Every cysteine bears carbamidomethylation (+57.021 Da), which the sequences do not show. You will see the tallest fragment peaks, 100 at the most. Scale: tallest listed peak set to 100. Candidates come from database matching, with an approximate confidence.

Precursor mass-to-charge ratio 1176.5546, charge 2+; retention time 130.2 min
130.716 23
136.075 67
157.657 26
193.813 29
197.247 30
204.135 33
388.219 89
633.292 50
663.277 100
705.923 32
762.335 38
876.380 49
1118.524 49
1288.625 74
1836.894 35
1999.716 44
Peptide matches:
1) ISYTDAEGNLGLLENVCDPSGK (prob. 90%)
Elemental formula: C99H158N26O38S
Monoisotopic mass: 2351.0951 Da
Precursor mass error: -0.2 ppm
Matched intensity: 71%
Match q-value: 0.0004
Protein match: WD repeat and HMG-box DNA-binding protein 1 (WDHD1, O75717)
Protein positions: 288-309
Protein's organism: Homo sapiens
Annotated peaks: y2 +GK (204.135); y4 +PS (388.219); y6 +CD (663.277); y7 +V (762.335); y8 +N (876.380); y10 +LE (1118.524); y12 +GL (1288.625); b6-H2O (633.292); imm. Y (136.075)

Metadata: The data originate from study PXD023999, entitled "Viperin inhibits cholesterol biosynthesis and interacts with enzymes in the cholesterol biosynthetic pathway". The sample was sourced from Homo sapiens. Sample details: strain: HEK293T; material: cells; genotype: 3x-FLAG-viperin overexpression; treatment: anti-FLAG pull-down; extract: anti-FLAG immunoprecipitation. The enzyme used for digestion was trypsin. Fragmentation was carried out by HCD, with Orbitrap Fusion as the instrument.